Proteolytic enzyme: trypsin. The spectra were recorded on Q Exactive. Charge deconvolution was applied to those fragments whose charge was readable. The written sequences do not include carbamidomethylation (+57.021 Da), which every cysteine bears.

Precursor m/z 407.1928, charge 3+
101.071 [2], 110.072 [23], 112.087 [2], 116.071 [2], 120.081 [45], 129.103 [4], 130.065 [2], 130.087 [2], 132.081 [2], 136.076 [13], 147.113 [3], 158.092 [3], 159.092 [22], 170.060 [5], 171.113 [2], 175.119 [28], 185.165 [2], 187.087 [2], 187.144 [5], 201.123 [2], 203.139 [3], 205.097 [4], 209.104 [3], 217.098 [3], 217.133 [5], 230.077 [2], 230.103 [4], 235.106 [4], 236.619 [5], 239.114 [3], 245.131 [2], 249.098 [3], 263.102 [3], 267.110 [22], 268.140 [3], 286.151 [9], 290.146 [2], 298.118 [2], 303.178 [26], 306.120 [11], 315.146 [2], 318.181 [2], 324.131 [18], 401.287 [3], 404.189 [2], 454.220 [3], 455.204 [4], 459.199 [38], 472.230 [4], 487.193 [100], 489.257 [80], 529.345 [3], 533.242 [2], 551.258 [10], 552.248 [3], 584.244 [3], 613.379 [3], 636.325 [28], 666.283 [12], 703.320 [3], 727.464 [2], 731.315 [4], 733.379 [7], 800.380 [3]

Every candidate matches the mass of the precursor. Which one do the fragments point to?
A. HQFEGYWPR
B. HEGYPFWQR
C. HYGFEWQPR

HEGYPFWQR, choice B.

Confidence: near certain
Peak labels:
- immonium Q, 101.071
- immonium H, 110.072
- immonium R-NH3, 112.087
- immonium F, 120.081
- immonium Y, 136.076
- y1-NH3, 158.092
- immonium W, 159.092
- y1, 175.119
- y3-NH3++, 236.619
- a2, 239.114
- y3++, 245.131
- b2-H2O, 249.098
- b2, 267.110
- y2-NH3, 286.151
- y2, 303.178
- b3-H2O, 306.120
- int(WQ), 315.146
- b3, 324.131
- b7++, 459.199
- y3-NH3, 472.230
- b4, 487.193
- y3, 489.257
- y8-NH3++, 533.242
- b5, 584.244
- y4, 636.325
- a6, 703.320
- b6, 731.315
- y5, 733.379